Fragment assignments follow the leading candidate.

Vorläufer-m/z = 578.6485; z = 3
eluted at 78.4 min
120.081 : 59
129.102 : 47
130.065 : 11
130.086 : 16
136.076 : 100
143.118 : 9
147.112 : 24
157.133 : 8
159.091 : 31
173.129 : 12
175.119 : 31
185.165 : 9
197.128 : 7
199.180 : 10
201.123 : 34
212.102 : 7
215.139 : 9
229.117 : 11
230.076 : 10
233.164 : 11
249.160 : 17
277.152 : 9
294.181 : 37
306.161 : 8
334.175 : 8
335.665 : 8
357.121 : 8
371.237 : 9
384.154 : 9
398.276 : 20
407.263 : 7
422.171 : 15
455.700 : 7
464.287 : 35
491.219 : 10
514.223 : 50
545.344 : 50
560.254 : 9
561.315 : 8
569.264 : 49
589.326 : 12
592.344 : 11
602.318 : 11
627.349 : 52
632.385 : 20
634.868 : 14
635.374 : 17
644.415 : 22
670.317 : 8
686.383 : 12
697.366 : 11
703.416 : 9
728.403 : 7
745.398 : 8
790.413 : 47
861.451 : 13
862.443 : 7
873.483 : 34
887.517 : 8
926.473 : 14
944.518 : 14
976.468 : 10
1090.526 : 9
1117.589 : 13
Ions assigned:
* 147.112 = y1
* 294.181 = y2
* 407.263 = y3
* 464.287 = y4
* 627.349 = y5
* 790.413 = y6
* 861.451 = y7
* 976.468 = y8
* 1090.526 = y9
* 398.276 = b4
* 545.344 = b5
* 644.415 = b6
* 873.483 = b8
* 944.518 = b9
* 129.102 = y1-H2O
* 130.086 = y1-NH3
* 277.152 = y2-NH3
* 230.076 = internal ND
* 334.175 = internal YGI
* 384.154 = internal YYG
* 120.081 = imm(F)
* 136.076 = imm(Y)
Suggested sequence: KGVLFVNDAYYGIFK - secure, 99%
Mods: none | Calculated monoisotopic mass: 1732.9188 Da | Matched intensity: 52% | From protein: Strictosidine synthase conserved region domain-containing protein (100118395, A0A7M7G615) | Location: 125-139 | Organism: Nasonia vitripennis | Measured neutral mass: 1732.924 Da | Order taken from the database: K1-L4

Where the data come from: organism=Nasonia vitripennis. The digest was prepared with trypsin. The instrument used was Q Exactive HF.